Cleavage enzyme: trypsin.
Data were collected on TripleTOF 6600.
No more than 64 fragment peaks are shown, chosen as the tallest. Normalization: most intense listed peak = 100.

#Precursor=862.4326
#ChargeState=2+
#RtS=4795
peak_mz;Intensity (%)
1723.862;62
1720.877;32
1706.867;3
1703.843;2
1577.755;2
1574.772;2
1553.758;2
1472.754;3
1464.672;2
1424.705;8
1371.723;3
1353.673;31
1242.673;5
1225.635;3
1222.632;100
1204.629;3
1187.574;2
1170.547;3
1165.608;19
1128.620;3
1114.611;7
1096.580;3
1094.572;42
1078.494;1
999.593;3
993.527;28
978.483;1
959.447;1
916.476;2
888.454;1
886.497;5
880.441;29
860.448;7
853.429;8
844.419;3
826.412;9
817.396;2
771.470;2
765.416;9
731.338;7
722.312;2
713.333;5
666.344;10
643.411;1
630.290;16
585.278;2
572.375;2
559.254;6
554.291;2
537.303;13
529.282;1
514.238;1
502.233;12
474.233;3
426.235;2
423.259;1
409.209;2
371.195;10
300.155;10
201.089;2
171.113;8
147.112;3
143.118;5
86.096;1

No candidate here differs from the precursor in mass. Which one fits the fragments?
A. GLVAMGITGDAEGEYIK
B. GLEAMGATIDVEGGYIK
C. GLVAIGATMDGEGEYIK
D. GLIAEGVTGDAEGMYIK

Answer: B
Matched b and y fragment ions: 7 for A, 25 for B, 6 for C and 8 for D.

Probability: 99%
Marked peaks: Imm-L/I at 86.096, a2 at 143.118, y1 at 147.112, b2 at 171.113, int. EA at 201.089, b3 at 300.155, b4 at 371.195, y3 at 423.259, b5 at 502.233, y5 at 537.303, b6 at 559.254, b7 at 630.290, y6 at 666.344, b8-H2O at 713.333, b8 at 731.338, y7 at 765.416, b9-H2O at 826.412, b9 at 844.419, parent-H2O++ at 853.429, y8 at 880.441, b10 at 959.447, y9 at 993.527, y10 at 1094.572, y11 at 1165.608, b12 at 1187.574, y12-H2O at 1204.629, y12 at 1222.632, y13 at 1353.673, y14 at 1424.705, b15 at 1464.672, y15 at 1553.758, b16 at 1577.755, parent at 1723.862